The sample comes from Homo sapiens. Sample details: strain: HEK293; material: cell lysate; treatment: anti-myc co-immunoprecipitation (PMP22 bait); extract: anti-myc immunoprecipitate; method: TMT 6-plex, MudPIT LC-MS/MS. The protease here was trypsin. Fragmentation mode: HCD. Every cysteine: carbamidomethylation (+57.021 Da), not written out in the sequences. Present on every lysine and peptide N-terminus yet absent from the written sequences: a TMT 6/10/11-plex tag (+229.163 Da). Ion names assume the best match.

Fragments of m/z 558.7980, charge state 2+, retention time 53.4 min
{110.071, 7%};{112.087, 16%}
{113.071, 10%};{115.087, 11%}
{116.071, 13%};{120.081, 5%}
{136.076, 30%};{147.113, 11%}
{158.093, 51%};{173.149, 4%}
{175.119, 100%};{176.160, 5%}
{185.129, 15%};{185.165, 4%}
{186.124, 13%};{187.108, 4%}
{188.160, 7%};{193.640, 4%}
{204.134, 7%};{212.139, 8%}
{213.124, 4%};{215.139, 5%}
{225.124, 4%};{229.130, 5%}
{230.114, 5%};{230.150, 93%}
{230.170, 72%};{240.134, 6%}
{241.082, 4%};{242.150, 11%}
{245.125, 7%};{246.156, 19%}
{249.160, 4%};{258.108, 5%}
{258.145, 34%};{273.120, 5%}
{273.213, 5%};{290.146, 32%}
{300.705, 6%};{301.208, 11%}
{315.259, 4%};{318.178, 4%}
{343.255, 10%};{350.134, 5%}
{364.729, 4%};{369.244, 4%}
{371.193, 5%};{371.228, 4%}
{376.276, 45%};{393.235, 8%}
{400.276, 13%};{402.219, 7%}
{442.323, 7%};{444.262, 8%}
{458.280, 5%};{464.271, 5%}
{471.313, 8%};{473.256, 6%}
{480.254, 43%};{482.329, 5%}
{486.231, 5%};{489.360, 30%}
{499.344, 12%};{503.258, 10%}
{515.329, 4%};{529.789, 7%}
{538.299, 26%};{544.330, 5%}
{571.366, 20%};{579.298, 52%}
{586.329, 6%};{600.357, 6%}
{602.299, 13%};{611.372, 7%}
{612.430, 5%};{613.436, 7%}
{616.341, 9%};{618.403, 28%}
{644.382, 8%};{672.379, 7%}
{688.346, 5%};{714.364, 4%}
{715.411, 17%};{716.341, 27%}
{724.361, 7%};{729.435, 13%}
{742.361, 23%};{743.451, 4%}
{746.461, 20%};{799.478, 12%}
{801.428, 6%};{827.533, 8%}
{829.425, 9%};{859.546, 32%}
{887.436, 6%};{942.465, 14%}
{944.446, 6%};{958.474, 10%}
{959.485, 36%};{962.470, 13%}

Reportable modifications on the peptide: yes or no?
No reportable modification.

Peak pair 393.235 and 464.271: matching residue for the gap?
Spacing 71.036 -> alanine (A), residue mass 71.037.

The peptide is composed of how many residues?
7 amino acid residues.

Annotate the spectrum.
175.119: y1, 538.299: y4, 724.361: y6, 393.235: b1, 464.271: b2, 579.298: b3, 742.361: b4, 158.093: y1-NH3, 245.125: y2-NH3, 714.364: a4, 350.134: int(ADY), 112.087: R-NH3 immonium, 136.076: Y immonium, 230.170: whole tag

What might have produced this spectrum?
YADYISR (confidence 90%)

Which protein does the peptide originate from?
Sentrin-specific protease 2 (SENP2, Q9HC62), residues 555 to 561.

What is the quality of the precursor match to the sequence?
Calculation gives m/z 558.7980, hence an error of 0.0 ppm.

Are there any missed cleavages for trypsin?
No missed sites.

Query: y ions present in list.
y1, y4 and y6.